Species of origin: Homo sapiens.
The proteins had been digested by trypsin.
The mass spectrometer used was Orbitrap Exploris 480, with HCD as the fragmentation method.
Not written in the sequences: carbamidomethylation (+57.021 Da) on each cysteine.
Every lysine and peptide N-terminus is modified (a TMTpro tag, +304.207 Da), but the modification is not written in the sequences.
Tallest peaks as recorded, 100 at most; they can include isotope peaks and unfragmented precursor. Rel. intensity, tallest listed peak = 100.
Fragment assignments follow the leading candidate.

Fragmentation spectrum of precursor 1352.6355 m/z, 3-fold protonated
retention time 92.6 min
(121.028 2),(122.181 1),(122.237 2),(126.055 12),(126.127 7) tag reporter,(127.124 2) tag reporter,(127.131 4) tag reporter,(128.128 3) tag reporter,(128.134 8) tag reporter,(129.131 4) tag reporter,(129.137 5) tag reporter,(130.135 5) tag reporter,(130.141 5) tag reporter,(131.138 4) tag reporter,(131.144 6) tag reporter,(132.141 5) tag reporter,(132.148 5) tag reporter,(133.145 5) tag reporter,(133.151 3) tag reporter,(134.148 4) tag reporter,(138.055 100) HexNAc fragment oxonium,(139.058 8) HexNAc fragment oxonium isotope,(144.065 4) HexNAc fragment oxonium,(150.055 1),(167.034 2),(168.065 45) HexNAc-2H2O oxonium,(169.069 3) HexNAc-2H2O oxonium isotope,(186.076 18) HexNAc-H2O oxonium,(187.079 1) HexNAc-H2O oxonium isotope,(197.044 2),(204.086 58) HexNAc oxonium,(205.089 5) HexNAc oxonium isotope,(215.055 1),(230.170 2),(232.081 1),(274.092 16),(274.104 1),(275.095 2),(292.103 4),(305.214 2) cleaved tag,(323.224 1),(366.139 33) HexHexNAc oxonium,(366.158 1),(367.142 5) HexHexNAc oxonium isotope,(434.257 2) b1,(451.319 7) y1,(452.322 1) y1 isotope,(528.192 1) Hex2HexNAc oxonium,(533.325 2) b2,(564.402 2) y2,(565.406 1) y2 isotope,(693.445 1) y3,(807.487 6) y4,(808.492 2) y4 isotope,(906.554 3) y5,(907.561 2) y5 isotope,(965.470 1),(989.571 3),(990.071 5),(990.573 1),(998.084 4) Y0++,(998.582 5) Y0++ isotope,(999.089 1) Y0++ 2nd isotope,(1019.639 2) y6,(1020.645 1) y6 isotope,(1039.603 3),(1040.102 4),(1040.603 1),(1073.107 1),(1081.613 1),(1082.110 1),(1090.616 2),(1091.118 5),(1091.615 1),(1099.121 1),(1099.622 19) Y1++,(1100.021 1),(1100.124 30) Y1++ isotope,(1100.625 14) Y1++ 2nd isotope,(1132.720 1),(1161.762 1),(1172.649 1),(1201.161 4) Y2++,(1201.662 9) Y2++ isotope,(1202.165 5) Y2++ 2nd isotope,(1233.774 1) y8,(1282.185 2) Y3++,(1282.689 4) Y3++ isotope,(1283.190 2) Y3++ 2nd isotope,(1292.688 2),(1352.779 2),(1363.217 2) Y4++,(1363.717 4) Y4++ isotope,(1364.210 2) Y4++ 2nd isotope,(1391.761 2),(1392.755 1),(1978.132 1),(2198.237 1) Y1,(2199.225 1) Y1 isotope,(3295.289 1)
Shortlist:
1. EVNDTLLVNELK carrying about 2061 Da of N-glycan of unsettled composition: probable